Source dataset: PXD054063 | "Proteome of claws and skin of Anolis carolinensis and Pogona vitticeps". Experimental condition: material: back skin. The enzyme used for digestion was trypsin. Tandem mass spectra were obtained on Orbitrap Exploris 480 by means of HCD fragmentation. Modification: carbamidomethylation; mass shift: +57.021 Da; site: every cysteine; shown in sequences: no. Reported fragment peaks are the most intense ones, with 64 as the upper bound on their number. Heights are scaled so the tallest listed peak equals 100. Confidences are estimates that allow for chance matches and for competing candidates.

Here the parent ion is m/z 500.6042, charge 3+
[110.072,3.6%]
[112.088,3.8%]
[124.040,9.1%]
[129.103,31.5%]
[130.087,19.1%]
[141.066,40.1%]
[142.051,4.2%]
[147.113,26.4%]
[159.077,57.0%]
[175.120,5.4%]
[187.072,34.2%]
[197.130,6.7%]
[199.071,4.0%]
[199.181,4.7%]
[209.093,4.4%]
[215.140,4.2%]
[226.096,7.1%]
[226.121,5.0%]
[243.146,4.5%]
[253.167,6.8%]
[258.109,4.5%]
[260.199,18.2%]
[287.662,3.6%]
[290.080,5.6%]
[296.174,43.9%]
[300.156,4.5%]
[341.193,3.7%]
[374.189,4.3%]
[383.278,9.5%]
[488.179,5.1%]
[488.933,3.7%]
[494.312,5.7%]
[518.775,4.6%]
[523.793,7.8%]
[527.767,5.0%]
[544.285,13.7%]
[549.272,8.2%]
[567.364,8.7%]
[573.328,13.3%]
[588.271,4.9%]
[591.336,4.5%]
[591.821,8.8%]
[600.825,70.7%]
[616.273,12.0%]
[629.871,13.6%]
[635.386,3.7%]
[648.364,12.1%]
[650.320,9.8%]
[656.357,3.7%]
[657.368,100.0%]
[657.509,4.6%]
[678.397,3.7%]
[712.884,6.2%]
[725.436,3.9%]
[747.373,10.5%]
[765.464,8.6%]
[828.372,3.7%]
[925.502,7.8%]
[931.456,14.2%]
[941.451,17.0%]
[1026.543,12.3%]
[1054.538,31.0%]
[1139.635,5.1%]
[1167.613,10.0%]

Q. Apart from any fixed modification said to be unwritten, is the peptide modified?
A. Modifications to report: none.

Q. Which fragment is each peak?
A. 112.088: imm(R-17), 129.103: y1-18, 130.087: y1-17, 147.113: y1, 159.077: a2, 187.072: b2, 260.199: y2, 290.080: int CE, 300.156: b3, 341.193: int RPS, 374.189: y6^2, 383.278: int ILR, 488.179: int PTCE, 544.285: y9^2, 549.272: y4, 591.821: y10-18^2, 600.825: y10^2, 648.364: y11-18^2, 650.320: y5, 657.368: y11^2, 712.884: y12-18^2, 747.373: y6, 931.456: y8

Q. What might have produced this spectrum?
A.
1. GEILRPSPTCEIK (secure, 99%)

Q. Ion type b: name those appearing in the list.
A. b2 and b3.